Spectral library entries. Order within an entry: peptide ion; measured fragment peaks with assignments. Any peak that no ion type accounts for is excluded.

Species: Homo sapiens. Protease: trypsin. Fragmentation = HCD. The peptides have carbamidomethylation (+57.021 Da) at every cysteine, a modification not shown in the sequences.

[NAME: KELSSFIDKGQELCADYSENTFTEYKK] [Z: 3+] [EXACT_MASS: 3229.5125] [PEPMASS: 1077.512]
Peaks
240.13  444 [b2-H2O]
275.21  243 [y2]
371.23  380 [b3]
438.27  408 [y3]
567.32  222 [y4]
668.36  438 [y5]
692.36  361 [b6]
738.39  293 [b13++]
805.45  510 [b7]
815.43  223 [y6]
818.41  233 [b14++]
853.92  264 [b15++]
911.44  695 [b16++]
916.48  236 [y7]
920.48  566 [b8]
992.97  279 [b17++]
1030.52  509 [y8]
1071.51  536 [p-H2O+++]
1091.98  325 [y18++]
1092.50  246 [b19-NH3++]
1156.03  346 [y19++]
1159.57  422 [y9]
1213.56  357 [y20++]
1246.60  999 [y10]
1343.62  273 [y22++]
1387.14  267 [y23++]
1409.66  779 [y11]
1430.66  383 [y24++]
1487.21  355 [y25++]
1487.70  732 [y25++ M+1]
1524.69  736 [y12]
1551.72  274 [y26++]
1595.73  636 [y13]
1755.75  664 [y14]
END
How sure: very high, 99%

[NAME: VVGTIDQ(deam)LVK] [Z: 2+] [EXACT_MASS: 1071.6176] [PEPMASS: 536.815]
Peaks
147.11  27 [y1]
171.15  537 [a2]
187.14  79 [internal TI-CO]
199.14  331 [b2]
215.14  77 [internal TI]
478.28  52 [y9-H2O++]
527.81  63 [p-H2O++]
603.34  55 [y5]
716.42  78 [y6]
817.47  46 [y7]
856.48  68 [y8-H2O]
874.49  999 [y8]
973.55  97 [y9]
END
How sure: very high, 99%